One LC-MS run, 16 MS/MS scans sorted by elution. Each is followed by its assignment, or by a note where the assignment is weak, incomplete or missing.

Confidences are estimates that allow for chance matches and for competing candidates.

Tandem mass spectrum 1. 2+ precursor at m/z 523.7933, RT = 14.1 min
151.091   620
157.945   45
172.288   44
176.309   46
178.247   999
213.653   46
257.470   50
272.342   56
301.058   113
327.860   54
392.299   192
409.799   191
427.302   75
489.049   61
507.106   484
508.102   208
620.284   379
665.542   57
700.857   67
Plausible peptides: unknown

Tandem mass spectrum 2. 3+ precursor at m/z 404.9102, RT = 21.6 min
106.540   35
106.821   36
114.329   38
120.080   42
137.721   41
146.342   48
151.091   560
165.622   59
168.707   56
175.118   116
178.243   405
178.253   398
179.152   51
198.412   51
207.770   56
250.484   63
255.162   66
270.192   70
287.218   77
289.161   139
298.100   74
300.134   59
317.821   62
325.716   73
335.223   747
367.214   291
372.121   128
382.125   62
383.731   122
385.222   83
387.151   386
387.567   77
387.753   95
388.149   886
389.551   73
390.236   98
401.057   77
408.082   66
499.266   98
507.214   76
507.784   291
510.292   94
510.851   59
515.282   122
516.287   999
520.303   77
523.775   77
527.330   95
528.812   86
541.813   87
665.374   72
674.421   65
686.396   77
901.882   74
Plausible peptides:
- RLKEGININR: 98%
PTMs: none
Calculated mass: 1211.7099 Da
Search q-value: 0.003
Peak assignments:
175.118: y1 +R
289.161: y2 +N
516.287: y4 +NI
686.396: y6 +GI
528.812: y9 2+ +LKE
270.192: b2 +RL
527.330: b4 +KE
385.222: y3-NH3
499.266: y4-NH3
520.303: y9-NH3 2+
255.162: b4-H2O 2+

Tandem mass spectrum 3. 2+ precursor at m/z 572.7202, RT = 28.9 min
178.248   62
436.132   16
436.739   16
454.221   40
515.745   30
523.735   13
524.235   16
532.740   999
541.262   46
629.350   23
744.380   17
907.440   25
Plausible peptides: not identified

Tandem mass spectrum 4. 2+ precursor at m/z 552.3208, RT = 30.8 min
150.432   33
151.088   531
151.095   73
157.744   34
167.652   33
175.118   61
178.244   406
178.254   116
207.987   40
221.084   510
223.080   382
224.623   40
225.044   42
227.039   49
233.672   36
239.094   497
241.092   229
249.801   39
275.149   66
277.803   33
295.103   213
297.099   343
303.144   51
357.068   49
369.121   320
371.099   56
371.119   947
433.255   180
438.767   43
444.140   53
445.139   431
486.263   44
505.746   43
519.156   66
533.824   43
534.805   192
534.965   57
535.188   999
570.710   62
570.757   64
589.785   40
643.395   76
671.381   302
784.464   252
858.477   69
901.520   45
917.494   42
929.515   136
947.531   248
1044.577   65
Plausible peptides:
- RYLPLSQAR: 99%
PTMs: none
Calculated mass: 1102.6247 Da
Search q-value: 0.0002
Peak assignments:
175.118: y1 +R
671.381: y6
784.464: y7 +L
947.531: y8 +Y
433.255: b3 +RYL
643.395: b5 +PL
858.477: b7 +SQ
929.515: b8 +A
303.144: b2-NH3
901.520: a8

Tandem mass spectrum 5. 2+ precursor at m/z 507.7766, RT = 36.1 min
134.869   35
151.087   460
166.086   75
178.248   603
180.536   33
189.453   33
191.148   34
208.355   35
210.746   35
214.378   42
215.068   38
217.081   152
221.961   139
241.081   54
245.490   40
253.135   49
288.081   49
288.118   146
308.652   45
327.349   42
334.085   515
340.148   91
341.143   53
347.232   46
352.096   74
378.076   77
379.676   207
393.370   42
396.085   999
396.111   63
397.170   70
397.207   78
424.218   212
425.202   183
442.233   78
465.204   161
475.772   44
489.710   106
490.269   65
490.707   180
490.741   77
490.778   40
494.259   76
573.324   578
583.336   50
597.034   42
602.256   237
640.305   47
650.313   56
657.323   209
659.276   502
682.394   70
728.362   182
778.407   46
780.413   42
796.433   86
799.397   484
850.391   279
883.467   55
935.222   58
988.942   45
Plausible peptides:
- QEALPEKSL: 40%
Peak assignments:
347.232: y3 +KSL
573.324: y5 +PE
442.233: b4
796.433: b7 +PEK
883.467: b8 +S
241.081: b2-NH3
424.218: b4-H2O
425.202: b4-NH3
650.313: b6-H2O
778.407: b7-H2O

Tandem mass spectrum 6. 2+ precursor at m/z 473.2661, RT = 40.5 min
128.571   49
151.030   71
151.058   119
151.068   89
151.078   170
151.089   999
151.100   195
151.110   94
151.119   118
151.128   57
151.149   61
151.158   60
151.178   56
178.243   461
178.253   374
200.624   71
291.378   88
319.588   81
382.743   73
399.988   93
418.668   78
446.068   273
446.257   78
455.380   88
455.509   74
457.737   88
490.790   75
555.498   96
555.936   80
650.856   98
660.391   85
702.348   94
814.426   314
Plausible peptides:
- GVETLGKEL: 55%
Peak assignments:
446.257: y4
660.391: y6 +TL
814.426: b8

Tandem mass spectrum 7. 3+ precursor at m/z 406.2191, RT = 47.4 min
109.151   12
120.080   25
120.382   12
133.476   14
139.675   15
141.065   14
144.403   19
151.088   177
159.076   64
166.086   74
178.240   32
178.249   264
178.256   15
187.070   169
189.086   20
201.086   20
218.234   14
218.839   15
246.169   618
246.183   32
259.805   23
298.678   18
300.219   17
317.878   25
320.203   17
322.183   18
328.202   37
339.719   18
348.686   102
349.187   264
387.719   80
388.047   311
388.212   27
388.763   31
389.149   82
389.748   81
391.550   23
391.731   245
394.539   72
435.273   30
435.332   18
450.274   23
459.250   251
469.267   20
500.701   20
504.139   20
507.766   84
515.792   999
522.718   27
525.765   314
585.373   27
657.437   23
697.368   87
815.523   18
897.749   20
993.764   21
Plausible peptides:
- GEIDPLNRRF: 80%
Peak assignments:
166.086: y1 +F
322.183: y2 +R
459.250: y7 2+
515.792: y8 2+ +I
187.070: b2 +GE
159.076: a2
120.080: imm. F

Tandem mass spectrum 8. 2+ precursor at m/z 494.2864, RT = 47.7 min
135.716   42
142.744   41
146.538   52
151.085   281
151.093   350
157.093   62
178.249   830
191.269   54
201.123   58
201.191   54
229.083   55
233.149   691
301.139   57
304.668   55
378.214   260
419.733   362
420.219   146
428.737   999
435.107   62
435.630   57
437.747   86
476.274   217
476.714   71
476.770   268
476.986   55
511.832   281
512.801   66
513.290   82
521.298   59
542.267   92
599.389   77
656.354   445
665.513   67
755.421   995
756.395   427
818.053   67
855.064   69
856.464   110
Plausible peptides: no reliable match

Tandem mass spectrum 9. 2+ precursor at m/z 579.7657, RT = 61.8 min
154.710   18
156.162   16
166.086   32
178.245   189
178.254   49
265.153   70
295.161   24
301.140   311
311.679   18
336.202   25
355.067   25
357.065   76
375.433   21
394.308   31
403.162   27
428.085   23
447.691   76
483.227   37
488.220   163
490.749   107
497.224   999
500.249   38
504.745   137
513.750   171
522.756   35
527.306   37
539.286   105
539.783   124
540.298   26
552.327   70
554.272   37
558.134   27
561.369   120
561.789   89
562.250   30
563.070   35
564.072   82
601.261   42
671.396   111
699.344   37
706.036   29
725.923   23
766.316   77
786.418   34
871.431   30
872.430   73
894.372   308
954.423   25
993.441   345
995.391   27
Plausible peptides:
- RFDESMQVF: 35%
- FWYENPGVF: 25%
Peak assignments, taking the likeliest candidate:
166.086: y1 +F
265.153: y2 +V
766.316: b6
894.372: b7 +Q
447.691: b7 2+
993.441: b8 +V
497.224: b8 2+
488.220: b8-H2O 2+

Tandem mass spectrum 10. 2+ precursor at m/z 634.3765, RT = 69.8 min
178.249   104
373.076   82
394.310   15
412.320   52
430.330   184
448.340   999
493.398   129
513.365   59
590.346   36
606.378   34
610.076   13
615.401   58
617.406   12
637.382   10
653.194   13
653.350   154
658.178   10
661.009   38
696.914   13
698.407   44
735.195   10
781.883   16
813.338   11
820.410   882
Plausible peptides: none found

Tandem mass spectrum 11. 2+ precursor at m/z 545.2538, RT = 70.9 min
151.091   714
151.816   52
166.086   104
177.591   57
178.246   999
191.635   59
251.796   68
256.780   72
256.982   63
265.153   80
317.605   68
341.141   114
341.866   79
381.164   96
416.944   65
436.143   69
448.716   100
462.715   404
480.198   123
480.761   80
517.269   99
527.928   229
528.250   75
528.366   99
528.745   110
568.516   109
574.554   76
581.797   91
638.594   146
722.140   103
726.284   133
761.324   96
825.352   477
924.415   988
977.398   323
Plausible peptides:
- SEDHAWVVF: 90%
PTMs: none
Calculated mass: 1088.4927 Da
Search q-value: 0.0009
Peak assignments:
166.086: y1 +F
265.153: y2 +V
726.284: b6
825.352: b7 +V
924.415: b8 +V
462.715: b8 2+

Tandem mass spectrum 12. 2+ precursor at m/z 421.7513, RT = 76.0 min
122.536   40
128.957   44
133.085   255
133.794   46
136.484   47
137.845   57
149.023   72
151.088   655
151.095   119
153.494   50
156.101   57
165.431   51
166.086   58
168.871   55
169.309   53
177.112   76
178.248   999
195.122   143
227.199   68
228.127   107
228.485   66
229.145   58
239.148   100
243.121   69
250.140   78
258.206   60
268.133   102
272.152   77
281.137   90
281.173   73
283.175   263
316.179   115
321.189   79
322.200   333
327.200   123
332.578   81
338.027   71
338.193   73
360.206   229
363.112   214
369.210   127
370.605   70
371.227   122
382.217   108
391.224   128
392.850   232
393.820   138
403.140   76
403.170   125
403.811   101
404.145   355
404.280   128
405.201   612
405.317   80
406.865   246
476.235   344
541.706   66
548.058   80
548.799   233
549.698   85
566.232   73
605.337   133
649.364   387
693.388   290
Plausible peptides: unidentified

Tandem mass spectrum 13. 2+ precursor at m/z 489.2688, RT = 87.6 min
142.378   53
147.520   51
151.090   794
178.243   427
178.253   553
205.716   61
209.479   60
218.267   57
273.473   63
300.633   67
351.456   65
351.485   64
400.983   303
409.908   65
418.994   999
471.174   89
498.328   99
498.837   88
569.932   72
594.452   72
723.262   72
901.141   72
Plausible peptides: no confident match

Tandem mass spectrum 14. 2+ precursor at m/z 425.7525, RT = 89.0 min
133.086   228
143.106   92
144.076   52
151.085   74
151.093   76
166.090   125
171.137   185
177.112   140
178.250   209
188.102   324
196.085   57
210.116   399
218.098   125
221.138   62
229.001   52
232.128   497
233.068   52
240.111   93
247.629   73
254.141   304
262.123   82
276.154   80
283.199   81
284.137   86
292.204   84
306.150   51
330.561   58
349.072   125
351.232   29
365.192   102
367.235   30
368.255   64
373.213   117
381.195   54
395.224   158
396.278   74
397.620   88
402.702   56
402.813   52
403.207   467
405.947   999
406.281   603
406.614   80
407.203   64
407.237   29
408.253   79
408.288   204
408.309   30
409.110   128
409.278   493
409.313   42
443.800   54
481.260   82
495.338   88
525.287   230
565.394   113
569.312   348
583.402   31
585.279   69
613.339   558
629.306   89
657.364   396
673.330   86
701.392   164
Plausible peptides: no reliable match

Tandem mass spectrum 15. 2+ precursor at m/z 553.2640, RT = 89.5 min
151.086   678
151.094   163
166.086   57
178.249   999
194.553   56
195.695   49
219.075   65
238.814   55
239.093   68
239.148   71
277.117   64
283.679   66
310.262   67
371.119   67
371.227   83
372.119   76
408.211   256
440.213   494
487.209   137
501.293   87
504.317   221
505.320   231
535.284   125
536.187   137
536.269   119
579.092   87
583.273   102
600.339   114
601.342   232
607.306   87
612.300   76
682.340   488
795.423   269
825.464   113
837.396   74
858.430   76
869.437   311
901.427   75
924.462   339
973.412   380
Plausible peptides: no reliable match

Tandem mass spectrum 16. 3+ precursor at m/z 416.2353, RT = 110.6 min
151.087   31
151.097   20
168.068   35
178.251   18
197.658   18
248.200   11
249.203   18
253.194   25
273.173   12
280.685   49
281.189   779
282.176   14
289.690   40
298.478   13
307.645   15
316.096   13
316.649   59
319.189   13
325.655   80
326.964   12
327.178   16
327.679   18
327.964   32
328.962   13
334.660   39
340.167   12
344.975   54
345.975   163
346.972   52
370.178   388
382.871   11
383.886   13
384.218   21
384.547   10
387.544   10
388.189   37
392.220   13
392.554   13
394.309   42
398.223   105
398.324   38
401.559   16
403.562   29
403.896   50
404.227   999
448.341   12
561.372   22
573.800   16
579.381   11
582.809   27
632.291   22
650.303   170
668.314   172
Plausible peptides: no reliable match

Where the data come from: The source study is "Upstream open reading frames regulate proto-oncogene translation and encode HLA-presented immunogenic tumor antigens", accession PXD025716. Sample: Homo sapiens. The sample: material: CD34-enriched hematopoietic progenitor cells from mobilized blood; clinical group: benign (no hematological malignancy); extract: HLA class I peptides (W6/32 immunoaffinity); method: nano-LC-MS/MS, Orbitrap Fusion Lumos, CID, positive. The workflow contained no protease digestion step. Fragmentation was done with CID.